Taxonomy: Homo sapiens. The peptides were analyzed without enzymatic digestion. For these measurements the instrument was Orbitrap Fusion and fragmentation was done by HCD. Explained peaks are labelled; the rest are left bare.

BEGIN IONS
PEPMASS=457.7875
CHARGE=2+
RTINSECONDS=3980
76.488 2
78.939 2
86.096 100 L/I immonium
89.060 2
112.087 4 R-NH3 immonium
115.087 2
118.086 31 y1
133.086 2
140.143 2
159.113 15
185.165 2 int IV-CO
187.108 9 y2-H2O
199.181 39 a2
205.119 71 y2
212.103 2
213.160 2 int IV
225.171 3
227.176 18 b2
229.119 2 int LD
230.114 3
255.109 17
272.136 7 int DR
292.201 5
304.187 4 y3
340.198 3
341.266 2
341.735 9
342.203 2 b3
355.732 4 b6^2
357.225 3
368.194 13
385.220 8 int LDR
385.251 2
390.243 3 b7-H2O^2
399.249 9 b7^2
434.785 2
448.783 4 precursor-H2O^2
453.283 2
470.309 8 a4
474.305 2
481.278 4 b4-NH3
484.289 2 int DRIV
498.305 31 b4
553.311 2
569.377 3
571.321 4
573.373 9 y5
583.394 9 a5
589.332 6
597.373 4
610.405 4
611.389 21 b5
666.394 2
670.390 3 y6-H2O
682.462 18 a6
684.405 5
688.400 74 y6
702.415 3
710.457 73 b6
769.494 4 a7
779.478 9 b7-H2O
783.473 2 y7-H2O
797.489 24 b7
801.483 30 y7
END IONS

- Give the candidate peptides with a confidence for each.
  LLDRIVSV
Probability correct: 99%

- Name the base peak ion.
  Identity of m/z 86.096: L/I immonium - the immonium ion of leucine or isoleucine.

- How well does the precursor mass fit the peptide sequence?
  +0.9 ppm, based on a calculated m/z of 457.7871.

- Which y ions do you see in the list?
  y1, y2, y3, y5, y6 and y7.

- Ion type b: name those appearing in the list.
  b2, b3, b4, b5, b6 and b7.